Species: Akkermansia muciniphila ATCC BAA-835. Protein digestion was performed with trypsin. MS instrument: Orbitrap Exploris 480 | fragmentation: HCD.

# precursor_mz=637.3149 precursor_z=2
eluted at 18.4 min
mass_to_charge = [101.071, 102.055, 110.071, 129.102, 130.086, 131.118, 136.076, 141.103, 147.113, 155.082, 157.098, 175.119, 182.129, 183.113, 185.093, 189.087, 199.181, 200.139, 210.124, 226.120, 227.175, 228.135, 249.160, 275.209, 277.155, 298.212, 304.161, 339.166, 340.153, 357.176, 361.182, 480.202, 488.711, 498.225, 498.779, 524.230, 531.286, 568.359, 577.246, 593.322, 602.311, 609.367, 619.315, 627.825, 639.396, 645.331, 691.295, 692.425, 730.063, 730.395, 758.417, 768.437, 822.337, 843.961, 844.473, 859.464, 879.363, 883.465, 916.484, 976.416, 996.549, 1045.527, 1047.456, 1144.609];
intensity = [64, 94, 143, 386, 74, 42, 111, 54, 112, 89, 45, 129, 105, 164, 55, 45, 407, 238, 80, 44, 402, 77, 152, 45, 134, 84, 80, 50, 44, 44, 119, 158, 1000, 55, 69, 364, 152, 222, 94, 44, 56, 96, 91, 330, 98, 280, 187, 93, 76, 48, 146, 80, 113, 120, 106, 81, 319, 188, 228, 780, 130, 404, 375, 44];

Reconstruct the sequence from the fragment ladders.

The uncharged mass of the precursor at m/z 637.3149 (2+) is 1272.615 Da.

Series: y; read from: C-terminus; start: water plus a proton (19.018):
y1 175.119: +156.101 = R
y2 304.161: +129.042 = E
y(n) 691.295: +387.134 = a stretch of undetermined residues
y(n) 822.337: +131.042 = M
y(n) 879.363: +57.026 = G
y(n) 976.416: +97.053 = P
y(n) 1047.456: +71.040 = A
Remaining mass between the last y ion and MH+: 226.17 = maybe L/I + L/I

b series, read from the N-terminus, starting from a proton (1.007):
b2 227.175: +226.168 = maybe L/I + L/I
b3 298.212: +71.037 = A

Sequence with mass gaps: {226.168}APGM{387.134}ER.

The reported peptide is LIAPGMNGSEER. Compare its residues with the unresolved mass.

226.168 = LI (calculated 226.168)
387.134 = NGSE (calculated 387.139)
Whole peptide: calculated 1272.613 Da, measured 1272.615.

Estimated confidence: very strong
Peaks accounted for:
y9^2+ 488.711
y9 976.416
a2 199.181
b2 227.175
y10 1047.456
y10^2+ 524.230
y8 879.363
y6 691.295
y9-NH3^2+ 480.202
y1 175.119
y7 822.337
imm(E) 102.055
internal PG 155.082
b3 298.212
y2 304.161
internal APG 226.120
Probably co-isolated: QVEGTINGIGER (2+, m/z 636.83): b2 228.135, b3 357.176, y3 361.182, y5 531.286, y6 645.331, y7 758.417, y8 859.464, y9 916.484, y10 1045.527